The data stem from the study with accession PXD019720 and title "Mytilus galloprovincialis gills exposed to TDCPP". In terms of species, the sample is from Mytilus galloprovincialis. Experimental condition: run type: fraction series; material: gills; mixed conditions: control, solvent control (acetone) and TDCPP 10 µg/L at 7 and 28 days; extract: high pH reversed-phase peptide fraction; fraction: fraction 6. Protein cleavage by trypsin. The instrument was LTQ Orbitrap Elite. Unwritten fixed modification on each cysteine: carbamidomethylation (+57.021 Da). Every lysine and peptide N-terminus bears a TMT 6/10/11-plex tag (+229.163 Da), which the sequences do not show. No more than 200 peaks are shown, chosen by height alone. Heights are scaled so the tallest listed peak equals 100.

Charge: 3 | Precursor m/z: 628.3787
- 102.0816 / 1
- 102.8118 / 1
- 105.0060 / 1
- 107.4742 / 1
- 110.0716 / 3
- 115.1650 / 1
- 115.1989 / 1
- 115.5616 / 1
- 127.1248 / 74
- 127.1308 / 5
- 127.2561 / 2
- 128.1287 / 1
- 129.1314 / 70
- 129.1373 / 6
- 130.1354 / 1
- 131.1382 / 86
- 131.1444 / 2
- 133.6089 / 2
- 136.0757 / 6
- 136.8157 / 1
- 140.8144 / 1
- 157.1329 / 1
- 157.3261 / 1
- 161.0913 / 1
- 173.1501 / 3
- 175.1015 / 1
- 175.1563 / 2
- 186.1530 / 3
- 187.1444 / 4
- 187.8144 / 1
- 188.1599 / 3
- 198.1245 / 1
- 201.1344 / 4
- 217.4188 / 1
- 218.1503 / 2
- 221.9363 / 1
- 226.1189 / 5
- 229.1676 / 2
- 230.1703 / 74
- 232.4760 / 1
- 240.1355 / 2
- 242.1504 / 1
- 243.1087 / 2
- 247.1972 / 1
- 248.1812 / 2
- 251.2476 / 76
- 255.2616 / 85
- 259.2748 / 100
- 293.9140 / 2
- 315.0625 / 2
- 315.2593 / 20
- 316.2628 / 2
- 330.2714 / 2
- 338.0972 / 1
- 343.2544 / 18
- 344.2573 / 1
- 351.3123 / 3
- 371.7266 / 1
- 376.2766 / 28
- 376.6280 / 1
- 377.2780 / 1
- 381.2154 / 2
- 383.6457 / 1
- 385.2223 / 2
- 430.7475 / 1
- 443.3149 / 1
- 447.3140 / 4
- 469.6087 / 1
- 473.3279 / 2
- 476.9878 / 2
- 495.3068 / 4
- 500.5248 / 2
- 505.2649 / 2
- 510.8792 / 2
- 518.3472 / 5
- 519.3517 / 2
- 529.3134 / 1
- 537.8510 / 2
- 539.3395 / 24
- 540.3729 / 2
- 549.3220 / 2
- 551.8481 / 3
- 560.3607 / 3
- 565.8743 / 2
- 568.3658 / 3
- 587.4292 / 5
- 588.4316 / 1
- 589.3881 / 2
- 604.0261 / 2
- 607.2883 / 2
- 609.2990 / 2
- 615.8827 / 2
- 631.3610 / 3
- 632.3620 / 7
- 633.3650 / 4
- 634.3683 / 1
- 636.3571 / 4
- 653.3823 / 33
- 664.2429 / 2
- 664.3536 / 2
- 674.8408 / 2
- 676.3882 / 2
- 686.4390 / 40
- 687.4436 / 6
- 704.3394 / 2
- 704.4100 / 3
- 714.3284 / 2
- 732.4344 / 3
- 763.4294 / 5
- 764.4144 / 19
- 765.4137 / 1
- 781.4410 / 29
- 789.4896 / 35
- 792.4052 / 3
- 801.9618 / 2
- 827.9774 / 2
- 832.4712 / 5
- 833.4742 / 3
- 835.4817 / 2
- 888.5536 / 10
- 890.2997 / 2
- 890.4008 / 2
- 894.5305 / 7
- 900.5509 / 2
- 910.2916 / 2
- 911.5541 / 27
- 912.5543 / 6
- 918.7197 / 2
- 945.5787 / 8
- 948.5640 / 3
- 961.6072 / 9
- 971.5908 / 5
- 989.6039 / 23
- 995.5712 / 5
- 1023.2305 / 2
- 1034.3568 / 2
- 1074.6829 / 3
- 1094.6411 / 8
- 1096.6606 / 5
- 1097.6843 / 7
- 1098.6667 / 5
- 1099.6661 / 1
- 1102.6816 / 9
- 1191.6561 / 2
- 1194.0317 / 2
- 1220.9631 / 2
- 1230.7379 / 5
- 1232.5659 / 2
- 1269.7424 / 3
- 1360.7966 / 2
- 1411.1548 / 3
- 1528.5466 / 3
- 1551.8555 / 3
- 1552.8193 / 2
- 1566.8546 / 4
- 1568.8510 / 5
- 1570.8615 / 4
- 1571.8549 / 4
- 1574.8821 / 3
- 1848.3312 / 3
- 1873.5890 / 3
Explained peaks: 376.2766 = y(1) | 539.3395 = y(2) | 653.3823 = y(3) | 781.4410 = y(4) | 894.5305 = y(5) | 995.5712 = y(6) | 1094.6411 = y(7) | 587.4292 = b(1) | 789.4896 = b(3) | 888.5536 = b(4) | 989.6039 = b(5) | 495.3068 = b(5)++ | 1102.6816 = b(6) | 551.8481 = b(6)++ | 1230.7379 = b(7) | 615.8827 = b(7)++ | 636.3571 = y(3)-NH3 | 763.4294 = y(4)-H2O | 764.4144 = y(4)-NH3 | 1191.6561 = y(8)-H2O | 971.5908 = b(5)-H2O | 961.6072 = a(5) | 136.0757 = imm(Y) | 230.1703 = tag ion | 127.1248 = tag reporter | 127.1308 = tag reporter | 128.1287 = tag reporter | 129.1314 = tag reporter | 129.1373 = tag reporter | 130.1354 = tag reporter | 131.1382 = tag reporter | 131.1444 = tag reporter | 377.2780 = y(1) 13C | 588.4316 = b(1) 13C | 765.4137 = y(4)-NH3 13C
First choice: KSDVTIQNYK - 99%
Calculated monoisotopic mass: 1882.1132 Da
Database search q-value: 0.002
Observed mass: 1882.114 Da
Cleavage: one end was not made by the enzyme
Residues whose order the peaks leave open: S2-D3